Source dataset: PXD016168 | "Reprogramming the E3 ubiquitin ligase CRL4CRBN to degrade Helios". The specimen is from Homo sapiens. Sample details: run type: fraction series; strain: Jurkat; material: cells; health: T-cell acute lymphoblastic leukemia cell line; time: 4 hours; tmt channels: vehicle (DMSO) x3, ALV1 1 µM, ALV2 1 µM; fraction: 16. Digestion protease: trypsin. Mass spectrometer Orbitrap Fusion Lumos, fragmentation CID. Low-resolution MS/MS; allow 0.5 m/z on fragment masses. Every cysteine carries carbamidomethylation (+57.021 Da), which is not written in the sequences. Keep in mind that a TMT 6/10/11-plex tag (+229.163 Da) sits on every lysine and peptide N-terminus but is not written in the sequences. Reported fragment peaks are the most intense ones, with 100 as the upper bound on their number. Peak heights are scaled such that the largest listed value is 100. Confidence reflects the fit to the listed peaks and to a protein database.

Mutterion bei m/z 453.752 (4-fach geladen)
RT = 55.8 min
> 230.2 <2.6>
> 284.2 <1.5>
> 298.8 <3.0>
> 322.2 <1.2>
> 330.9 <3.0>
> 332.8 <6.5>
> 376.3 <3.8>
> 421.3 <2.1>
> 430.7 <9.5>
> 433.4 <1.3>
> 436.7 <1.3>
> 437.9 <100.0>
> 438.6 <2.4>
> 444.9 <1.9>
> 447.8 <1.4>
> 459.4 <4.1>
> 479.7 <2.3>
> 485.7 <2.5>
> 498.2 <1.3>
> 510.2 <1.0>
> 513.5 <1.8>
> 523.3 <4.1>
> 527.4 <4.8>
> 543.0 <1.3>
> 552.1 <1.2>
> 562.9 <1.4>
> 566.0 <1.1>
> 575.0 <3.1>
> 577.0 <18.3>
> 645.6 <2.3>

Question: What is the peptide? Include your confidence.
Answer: RYDEFLVHM[+15.9949]K [near certain, 99%]

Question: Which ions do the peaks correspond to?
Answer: 376.3 [y1] | 523.3 [y2] | 330.9 [y3²⁺] | 575.0 [y7²⁺] | 332.8 [b3²⁺] | 527.4 [b6²⁺] | 577.0 [b7²⁺] | 645.6 [b8²⁺] | 430.7 [b8³⁺]

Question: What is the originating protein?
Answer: G patch domain-containing protein 1 (GPATCH1, Q9BRR8), residues 515 to 524.